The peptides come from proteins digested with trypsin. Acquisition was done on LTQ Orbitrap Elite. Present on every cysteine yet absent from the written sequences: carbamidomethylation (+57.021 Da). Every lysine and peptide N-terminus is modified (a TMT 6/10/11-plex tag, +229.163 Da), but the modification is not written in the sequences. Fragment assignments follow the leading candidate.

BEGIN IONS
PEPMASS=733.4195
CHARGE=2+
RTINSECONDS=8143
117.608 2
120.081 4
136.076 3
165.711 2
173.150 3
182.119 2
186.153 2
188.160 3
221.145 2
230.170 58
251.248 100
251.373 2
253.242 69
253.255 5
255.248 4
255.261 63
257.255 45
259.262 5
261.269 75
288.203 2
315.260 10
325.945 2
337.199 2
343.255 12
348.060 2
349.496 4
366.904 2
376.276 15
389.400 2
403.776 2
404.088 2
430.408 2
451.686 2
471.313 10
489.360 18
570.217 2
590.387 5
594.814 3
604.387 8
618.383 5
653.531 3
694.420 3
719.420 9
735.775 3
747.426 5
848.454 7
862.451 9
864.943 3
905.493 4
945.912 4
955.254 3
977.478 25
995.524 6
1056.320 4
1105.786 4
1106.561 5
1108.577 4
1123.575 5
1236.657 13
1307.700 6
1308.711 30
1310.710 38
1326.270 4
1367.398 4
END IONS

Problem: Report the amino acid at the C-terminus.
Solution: Lysine [K].

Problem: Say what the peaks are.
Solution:
immonium F	120.081
whole tag	230.170
a1	315.260
b1	343.255
y1	376.276
b2	471.313
y2	489.360
a3	590.387
y3	604.387
b3	618.383
y4	719.420
b4	747.426
y5	848.454
b5	862.451
b6	977.478
y6	995.524
y7-NH3	1106.561
y7	1123.575

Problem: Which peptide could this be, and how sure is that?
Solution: LQFEDDLK 0.99

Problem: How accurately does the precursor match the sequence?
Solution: Calc. m/z 733.4188, error +1.0 ppm.

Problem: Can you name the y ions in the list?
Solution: y1, y2, y3, y4, y5, y6 and y7.

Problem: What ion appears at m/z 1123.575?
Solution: m/z 1123.575 represents y7, namely the last 7 residues (QFEDDLK), charge 1+.